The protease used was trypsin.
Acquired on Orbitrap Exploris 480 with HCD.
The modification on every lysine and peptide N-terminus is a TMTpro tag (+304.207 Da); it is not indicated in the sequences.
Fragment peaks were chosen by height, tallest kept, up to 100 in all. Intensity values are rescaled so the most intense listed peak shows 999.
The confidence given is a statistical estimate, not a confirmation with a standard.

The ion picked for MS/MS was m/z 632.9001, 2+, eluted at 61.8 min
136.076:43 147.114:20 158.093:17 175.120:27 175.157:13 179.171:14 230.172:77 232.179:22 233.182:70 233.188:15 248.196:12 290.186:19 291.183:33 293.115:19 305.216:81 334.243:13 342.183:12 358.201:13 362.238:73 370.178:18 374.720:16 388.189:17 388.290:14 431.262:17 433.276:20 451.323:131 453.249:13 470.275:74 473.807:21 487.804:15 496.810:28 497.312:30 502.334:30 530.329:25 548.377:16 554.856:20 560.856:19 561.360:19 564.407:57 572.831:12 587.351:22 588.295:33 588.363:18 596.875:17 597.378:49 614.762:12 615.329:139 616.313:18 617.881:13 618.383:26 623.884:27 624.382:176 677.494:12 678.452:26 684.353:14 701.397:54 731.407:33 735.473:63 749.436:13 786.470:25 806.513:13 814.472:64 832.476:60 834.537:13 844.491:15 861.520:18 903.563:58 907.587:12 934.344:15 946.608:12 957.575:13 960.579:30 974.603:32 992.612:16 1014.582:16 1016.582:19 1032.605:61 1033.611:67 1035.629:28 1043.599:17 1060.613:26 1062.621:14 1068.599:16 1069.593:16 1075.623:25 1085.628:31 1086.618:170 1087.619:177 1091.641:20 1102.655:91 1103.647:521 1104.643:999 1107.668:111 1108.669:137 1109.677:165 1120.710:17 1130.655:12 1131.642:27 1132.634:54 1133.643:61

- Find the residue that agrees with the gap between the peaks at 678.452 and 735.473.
  Between the peaks lies a gap of 57.021, matching glycine (G), for which the residue mass is 57.021.

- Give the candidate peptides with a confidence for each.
  1) GPAGNLK	secure, 99%

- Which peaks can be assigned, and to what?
  451.323 y1; 564.407 y2; 678.452 y3; 735.473 y4; 806.513 y5; 903.563 y6; 362.238 b1; 530.329 b3; 587.351 b4; 701.397 b5; 814.472 b6; 334.243 a1; 502.334 a3; 624.382 precursor-NH3 2+; 305.216 whole tag

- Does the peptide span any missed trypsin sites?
  None.

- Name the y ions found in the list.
  y1, y2, y3, y4, y5 and y6.

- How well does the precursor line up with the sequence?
  Expected m/z 632.8971; deviation +4.8 ppm.